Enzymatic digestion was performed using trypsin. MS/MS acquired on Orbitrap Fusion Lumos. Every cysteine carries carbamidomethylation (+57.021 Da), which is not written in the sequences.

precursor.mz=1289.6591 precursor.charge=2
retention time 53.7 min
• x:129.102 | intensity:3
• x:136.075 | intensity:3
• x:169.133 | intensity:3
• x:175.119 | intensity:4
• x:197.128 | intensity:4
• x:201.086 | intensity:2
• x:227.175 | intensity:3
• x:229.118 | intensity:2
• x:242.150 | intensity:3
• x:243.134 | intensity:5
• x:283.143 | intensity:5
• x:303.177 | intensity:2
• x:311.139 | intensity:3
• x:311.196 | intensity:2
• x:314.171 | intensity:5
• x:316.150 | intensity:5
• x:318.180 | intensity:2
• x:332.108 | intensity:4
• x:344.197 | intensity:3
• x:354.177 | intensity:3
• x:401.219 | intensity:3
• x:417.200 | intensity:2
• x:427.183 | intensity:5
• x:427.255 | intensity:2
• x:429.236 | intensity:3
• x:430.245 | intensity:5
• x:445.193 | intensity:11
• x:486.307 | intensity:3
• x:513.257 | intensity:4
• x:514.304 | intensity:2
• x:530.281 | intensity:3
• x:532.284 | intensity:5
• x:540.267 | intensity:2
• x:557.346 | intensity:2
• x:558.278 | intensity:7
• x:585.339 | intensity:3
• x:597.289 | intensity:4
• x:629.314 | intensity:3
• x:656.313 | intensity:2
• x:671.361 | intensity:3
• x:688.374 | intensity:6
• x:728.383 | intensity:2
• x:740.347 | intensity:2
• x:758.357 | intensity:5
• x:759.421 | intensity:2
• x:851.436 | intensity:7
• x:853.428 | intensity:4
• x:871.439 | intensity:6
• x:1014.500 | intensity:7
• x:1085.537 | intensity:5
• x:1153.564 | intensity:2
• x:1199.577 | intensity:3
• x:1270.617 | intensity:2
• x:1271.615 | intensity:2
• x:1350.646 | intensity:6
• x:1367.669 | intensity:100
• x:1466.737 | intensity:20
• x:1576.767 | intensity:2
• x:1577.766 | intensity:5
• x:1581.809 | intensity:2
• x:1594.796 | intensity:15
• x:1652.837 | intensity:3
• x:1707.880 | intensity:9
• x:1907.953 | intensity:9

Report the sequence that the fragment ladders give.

The neutral mass calculated from the precursor m/z 1289.6591 and charge 2+ is 2577.304 Da.

y series (read from the C-terminus; start 19.018, water plus a proton):
y1 175.119: +156.101 = R
y2 303.177: +128.058 = Q
y4 532.284: +229.107 = perhaps Q + T (order unknown)
y ion 688.374: +156.090 = perhaps R, or G + V (order unknown)
y ion 851.436: +163.062 = Y
y ion 1014.500: +163.064 = Y
y ion 1085.537: +71.037 = A
y ion 1199.577: +114.040 = N
y ion 1270.617: +71.040 = A
y ion 1367.669: +97.052 = P
y ion 1466.737: +99.068 = V
y ion 1594.796: +128.059 = Q
y ion 1707.880: +113.084 = L/I
y ion 1907.953: +200.073 = perhaps A + E (order unknown)
From the end of the y ladder to the whole peptide (MH+): 670.36 = an open gap

Beginning at a proton (1.007), read the b ions from the N-terminus:
b2 243.134: +242.127 = perhaps E + L/I, or K + N (order unknown)
b4 445.193: +202.059 = perhaps A + M, or D + S (order unknown)
b5 558.278: +113.085 = L/I
b6 671.361: +113.083 = L/I
b7 728.383: +57.022 = G
b8 871.439: +143.056 = E(+14.02)

So far the sequence reads [gap 242.127][gap 202.059]LLGE(+14.02)LQVPANAYY[gap 156.090][gap 229.107]QR, with masses in place of the unread parts. Any L could be I.

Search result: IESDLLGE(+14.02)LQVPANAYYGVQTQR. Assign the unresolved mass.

242.127 Da is IE, whose residues add up to 242.127.
202.059 Da is SD, whose residues add up to 202.059.
156.090 Da is GV, whose residues add up to 156.090.
229.107 Da is QT, whose residues add up to 229.106.
Calculated mass 2577.307 Da; observed 2577.304 Da.

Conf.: 0.90
Fragment annotation: 175.12 [y1] | 303.18 [y2] | 532.28 [y4] | 688.37 [y6] | 851.44 [y7] | 1014.50 [y8] | 1085.54 [y9] | 1199.58 [y10] | 1270.62 [y11] | 1367.67 [y12] | 1466.74 [y13] | 1594.80 [y14] | 1707.88 [y15] | 1907.95 [y17] | 243.13 [b2] | 445.19 [b4] | 558.28 [b5] | 671.36 [b6] | 728.38 [b7] | 871.44 [b8] | 1350.65 [y12-17] | 1577.77 [y14-17] | 427.18 [b4-18] | 540.27 [b5-18] | 853.43 [b8-18] | 417.20 [a4] | 530.28 [a5] | 169.13 [int. VP-28] | 197.13 [int. VP] | 201.09 [int. GE(+14.02)] | 227.18 [int. LL] | 229.12 [int. DL] | 242.15 [int. LQ] | 314.17 [int. LGE(+14.02)] | 316.15 [int. SDL] | 332.11 [int. ESD] | 354.18 [int. PANA] | 427.26 [int. LLGE(+14.02)] | 429.24 [int. SDLL] | 136.08 [Imm-Y] | 1271.62 [y11 iso1]